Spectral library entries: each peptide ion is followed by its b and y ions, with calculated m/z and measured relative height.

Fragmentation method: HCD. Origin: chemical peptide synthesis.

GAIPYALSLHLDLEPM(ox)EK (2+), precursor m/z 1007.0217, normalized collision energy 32
147.113: 12 y1, 242.150: 10 b3, 276.155: 7 y2, 423.191: 10 y3, 520.244: 100 y4, 564.274: 7 y9(2+),
573.303: 15 b6, 649.286: 6 y5, 756.392: 11 y13(2+), 762.370: 13 y6, 877.397: 16 y7, 886.450: 66 y15(2+),
990.481: 11 y8, 1127.540: 30 y9, 1136.646: 9 b11, 1240.624: 15 y10, 1327.656: 32 y11, 1440.740: 11 y12,
1493.800: 20 b14, 1511.777: 8 y13, 1674.841: 8 y14, 1771.894: 12 y15

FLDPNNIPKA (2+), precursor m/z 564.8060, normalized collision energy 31
218.150: 8 y2, 261.160: 38 b2, 315.203: 57 y3, 376.187: 23 b3, 377.216: 17 y7(2+), 428.287: 5 y4,
434.730: 4 y8(2+), 473.239: 1 b4, 542.330: 6 y5, 656.373: 6 y6, 701.325: 4 b6, 753.425: 100 y7,
814.409: 5 b7, 868.452: 68 y8, 981.536: 10 y9

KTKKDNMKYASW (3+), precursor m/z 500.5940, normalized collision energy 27
205.097: 64 y1, 230.150: 5 b2, 292.129: 28 y2, 301.187: 5 b5(2+), 423.729: 3 b7(2+), 487.776: 7 b8(2+),
569.308: 8 b9(2+), 604.826: 38 b10(2+), 635.816: 13 y10(2+), 648.342: 100 b11(2+), 654.325: 10 y5, 686.340: 70 y11(2+),
785.365: 3 y6, 846.450: 4 b7, 899.408: 4 y7, 1014.435: 3 y8, 1142.530: 3 y9

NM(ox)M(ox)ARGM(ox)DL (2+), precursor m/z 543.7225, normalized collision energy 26
132.102: 12 y1, 247.129: 35 y2, 262.086: 63 b2, 394.164: 4 y3, 409.121: 15 b3, 413.183: 6 y7(2+),
420.662: 35 b7(2+), 451.186: 12 y4, 478.175: 85 b8(2+), 480.158: 6 b4, 486.701: 46 y8(2+), 607.287: 29 y5,
636.259: 19 b5, 678.324: 62 y6, 693.281: 8 b6, 825.359: 100 y7, 840.316: 13 b7, 955.343: 8 b8,
972.395: 4 y8

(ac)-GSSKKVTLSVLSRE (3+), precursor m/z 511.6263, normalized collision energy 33
148.060: 8 y1, 187.071: 7 b2, 252.642: 4 y4(2+), 274.103: 2 b3, 302.177: 2 y5(2+), 304.162: 3 y2,
365.708: 4 b7(2+), 391.194: 39 y3, 422.250: 3 b8(2+), 465.766: 3 b9(2+), 504.278: 95 y4, 530.293: 8 b5,
603.346: 48 y5, 629.362: 13 b6, 630.388: 4 y11(2+), 690.378: 100 y6, 730.409: 12 b7, 803.462: 17 y7,
843.493: 4 b8, 904.510: 7 y8, 930.525: 3 b9

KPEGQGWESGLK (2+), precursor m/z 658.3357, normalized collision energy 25
147.113: 21 y1, 226.155: 30 b2, 260.197: 4 y2, 317.218: 6 y3, 355.198: 13 b3, 404.250: 27 y4,
412.219: 3 b4, 528.741: 3 b10(2+), 533.293: 6 y5, 540.278: 6 b5, 585.283: 6 b11(2+), 594.288: 100 y11(2+),
597.299: 2 b6, 719.372: 2 y6, 776.394: 12 y7, 783.378: 4 b7, 904.452: 3 y8, 912.421: 16 b8,
961.474: 25 y9, 999.453: 3 b9, 1056.474: 11 b10, 1090.516: 29 y10, 1169.559: 22 b11, 1187.569: 47 y11

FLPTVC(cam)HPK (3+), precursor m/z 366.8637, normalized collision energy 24
147.113: 6 y1, 244.166: 21 y2, 261.160: 15 b2, 371.189: 4 y6(2+), 381.224: 4 y3, 419.716: 100 y7(2+),
476.258: 3 y8(2+), 541.255: 16 y4, 640.324: 30 y5, 741.371: 42 y6